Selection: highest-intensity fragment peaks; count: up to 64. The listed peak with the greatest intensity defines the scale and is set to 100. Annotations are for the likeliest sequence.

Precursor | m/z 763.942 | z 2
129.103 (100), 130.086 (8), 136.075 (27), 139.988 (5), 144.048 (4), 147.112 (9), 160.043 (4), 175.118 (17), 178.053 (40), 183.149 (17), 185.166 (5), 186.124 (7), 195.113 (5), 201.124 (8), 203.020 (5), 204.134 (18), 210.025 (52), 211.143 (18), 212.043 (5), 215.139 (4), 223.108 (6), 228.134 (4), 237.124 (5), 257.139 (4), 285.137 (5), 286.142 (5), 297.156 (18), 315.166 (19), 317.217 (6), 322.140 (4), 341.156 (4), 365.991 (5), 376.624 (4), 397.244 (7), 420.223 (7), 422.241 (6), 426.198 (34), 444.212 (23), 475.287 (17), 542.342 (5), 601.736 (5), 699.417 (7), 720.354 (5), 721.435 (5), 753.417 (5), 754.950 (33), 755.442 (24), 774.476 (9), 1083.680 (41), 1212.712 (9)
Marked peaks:
129.10	y1-H2O
1083.68	y11
426.20	b4-H2O
754.95	parent-H2O++
755.44	parent-NH3++
444.21	b4
315.17	b3
204.13	y2
211.14	internal PL
297.16	b3-H2O
475.29	y5
183.15	internal PL-CO
774.48	y8
147.11	y1
1212.71	y12
201.12	internal IS
130.09	y1-NH3
699.42	y14++
186.12	y2-H2O
397.24	internal PLVS
317.22	y3
753.42	b7
542.34	y11++
Peptide candidates:
* EGKEPLVSVISALGK, probability 0.99
Modifications: none; Formula: C68H119N17O22; Matched intensity: 64%; Backbone bonds with an ion: 8 of 14; Protein match: Eukaryotic translation initiation factor 5A (eif5a, P13651); Position in protein: 134-148; Observed mass: 1525.869 Da

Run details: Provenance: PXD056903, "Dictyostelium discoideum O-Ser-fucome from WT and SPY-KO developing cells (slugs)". Organism: Dictyostelium discoideum. O-fucosylated proteins of Dictyostelium discoideum slugs were captured by immunoprecipitation with anti-O-Ser-fucose antibodies. Wild-type AX3 was compared with a spy knockout lacking the O-fucosyltransferase, using three biological replicates with three technical replicates each. Sample conditions: strain: AX3; genotype: wild type; treatment: immunoprecipitation with anti-O-Ser-fucose antibody; extract: anti-FOS immunoprecipitate. Cleavage enzyme: trypsin. Measured on Q Exactive Plus (HCD).